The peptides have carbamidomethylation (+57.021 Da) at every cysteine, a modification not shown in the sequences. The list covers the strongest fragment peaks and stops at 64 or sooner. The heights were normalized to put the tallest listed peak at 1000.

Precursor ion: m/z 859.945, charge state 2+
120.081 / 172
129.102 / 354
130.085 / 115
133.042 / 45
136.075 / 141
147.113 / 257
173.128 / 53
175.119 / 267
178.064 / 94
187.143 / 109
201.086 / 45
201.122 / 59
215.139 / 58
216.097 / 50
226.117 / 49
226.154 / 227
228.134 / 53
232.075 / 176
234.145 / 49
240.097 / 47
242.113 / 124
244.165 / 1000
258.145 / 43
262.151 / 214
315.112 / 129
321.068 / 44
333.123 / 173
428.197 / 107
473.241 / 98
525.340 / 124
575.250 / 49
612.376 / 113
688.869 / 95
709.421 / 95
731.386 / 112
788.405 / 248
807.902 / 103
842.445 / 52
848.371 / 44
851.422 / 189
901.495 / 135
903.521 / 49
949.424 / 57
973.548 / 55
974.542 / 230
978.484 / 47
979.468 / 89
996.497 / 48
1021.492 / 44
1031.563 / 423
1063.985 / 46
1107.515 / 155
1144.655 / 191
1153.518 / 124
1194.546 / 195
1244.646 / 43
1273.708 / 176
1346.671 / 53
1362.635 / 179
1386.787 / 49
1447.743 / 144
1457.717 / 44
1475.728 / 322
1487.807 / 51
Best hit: ACTLELGPHQSPALPK (99%)
Modifications: only the fixed ones
Chemical formula: C75H123N21O23S
Calculated monoisotopic mass: 1717.8821 Da
Matched intensity: 61%
Bond coverage: 11 of 15
From protein: FERM, ARHGEF and pleckstrin domain-containing protein 1 (Farp1, F8VPU2)
Location: 417-432
Taxon: Mus musculus
What each peak is:
129.102	y1-18
130.085	y1-17
133.042	C(cam) immonium
147.113	y1
187.143	TL-28 internal
215.139	TL internal
216.097	QS internal
226.154	y2-18
232.075	b2
244.165	y2
315.112	b3-18
333.123	b3
428.197	b4-18
525.340	y5
575.250	b5
612.376	y6
974.542	y9
979.468	b9
1031.563	y10
1107.515	b10
1144.655	y11
1194.546	b11
1362.635	b13
1386.787	y13
1447.743	a14
1457.717	b14-18
1475.728	b14
1487.807	y14

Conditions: The sample was sourced from Mus musculus. Protein cleavage by trypsin. MS instrument: Q Exactive Plus | fragmentation: HCD.